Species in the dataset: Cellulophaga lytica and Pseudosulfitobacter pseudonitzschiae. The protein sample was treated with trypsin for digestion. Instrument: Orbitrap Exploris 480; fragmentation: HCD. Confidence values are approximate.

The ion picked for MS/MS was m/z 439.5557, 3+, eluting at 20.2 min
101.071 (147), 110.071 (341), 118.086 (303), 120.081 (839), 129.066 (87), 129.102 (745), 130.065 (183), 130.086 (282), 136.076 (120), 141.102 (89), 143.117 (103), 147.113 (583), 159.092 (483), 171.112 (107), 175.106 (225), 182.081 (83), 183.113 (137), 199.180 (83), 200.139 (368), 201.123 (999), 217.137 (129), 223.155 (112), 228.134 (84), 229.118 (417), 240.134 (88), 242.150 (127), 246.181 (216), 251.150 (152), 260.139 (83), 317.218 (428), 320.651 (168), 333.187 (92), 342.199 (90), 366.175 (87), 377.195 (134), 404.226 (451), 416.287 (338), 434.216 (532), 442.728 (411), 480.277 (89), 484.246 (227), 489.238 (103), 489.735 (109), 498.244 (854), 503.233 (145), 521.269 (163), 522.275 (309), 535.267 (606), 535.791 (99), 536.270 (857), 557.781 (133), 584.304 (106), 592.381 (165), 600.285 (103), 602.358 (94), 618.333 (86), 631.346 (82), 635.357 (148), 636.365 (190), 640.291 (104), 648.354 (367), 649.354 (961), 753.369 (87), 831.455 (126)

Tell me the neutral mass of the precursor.
Using (m/z − 1.00728) × 3, the mass is 1315.645 Da.

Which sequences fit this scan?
{"HLDHHLNQFGV": 0.99}

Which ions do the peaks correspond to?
{"b8++": 498.244, "imm. F": 120.081, "b7++": 434.216, "imm. H": 110.071, "y1+": 118.086, "y2+": 175.106, "b5++": 320.651, "b2+": 251.150, "imm. Q": 101.071, "b4+": 503.233, "b6++": 377.195, "a2+": 223.155, "b8-NH3++": 489.735, "b5+": 640.291, "b8-H2O++": 489.238, "b10++": 600.285, "b6+": 753.369, "b3+": 366.175}
Another precursor seems to contribute: DIIMATGR (2+), giving b2+ 229.118, y3+ 333.187, b3+ 342.199, y4+ 404.226, y5+ 535.267